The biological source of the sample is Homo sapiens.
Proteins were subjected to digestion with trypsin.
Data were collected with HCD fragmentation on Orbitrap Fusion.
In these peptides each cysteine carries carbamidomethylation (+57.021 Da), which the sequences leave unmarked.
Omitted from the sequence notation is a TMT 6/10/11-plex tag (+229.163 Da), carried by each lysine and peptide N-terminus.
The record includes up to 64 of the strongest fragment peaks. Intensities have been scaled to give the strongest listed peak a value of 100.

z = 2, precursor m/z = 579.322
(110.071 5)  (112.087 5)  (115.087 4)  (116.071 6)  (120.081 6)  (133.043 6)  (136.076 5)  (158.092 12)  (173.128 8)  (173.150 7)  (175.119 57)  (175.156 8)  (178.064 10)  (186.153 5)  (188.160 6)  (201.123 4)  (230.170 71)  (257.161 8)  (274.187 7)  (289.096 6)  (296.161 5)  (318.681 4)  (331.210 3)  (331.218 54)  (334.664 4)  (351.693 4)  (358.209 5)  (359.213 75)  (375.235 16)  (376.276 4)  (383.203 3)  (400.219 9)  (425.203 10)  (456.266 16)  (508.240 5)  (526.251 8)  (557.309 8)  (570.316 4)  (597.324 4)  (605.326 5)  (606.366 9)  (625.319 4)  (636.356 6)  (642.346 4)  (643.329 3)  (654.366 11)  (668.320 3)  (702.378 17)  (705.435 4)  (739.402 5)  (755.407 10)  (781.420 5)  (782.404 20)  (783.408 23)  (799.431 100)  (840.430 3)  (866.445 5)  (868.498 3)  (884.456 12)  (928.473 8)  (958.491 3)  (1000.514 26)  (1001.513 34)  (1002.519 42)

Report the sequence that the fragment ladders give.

Precursor (2+) at m/z 579.322: neutral mass 1156.629 Da.

The y ladder begins at 19.018 (water plus a proton) and is read from the C-terminus:
y1 175.119: +156.101 = R
y2 274.187: +99.068 = V
y3 375.235: +101.048 = T
y5 605.326: +230.091 = a gap that fits E + T, or M + V (order open)
y6 702.378: +97.052 = P
y7 799.431: +97.053 = P
From the last y ion up to MH+: 358.21 = E with the terminal +229.16

b ladder, starting at 1.007 for a proton, read from the N-terminus:
b1 359.213: +358.206 = E with the terminal +229.16
b2 456.266: +97.053 = P
b4 654.366: +198.100 = a gap that fits P + T (order open)
b5 783.408: +129.042 = E
b6 884.456: +101.048 = T
How far from the last b ion to MH+ minus water? 255.17 = a gap that fits R + V (order open)

Between the cleavages of b 654.366 and y 605.326, by the precursor mass: 101.05 = T

The matched peptide is EPPTETVR, calculated mass 1156.629 Da.

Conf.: 0.99
Assigned peaks:
175.119,y1
274.187,y2
375.235,y3
605.326,y5
702.378,y6
351.693,y6++
799.431,y7
400.219,y7++
359.213,b1
456.266,b2
654.366,b4
783.408,b5
884.456,b6
158.092,y1-NH3
257.161,y2-NH3
358.209,y3-NH3
781.420,y7-H2O
782.404,y7-NH3
636.356,b4-H2O
866.445,b6-H2O
331.218,a1
755.407,a5
570.316,p-H2O++
173.128,int(TV-CO)
201.123,int(TV)
296.161,int(PPT)
425.203,int(PPTE)
526.251,int(PPTET)
625.319,int(PPTETV)
112.087,immonium R-NH3
230.170,cleaved tag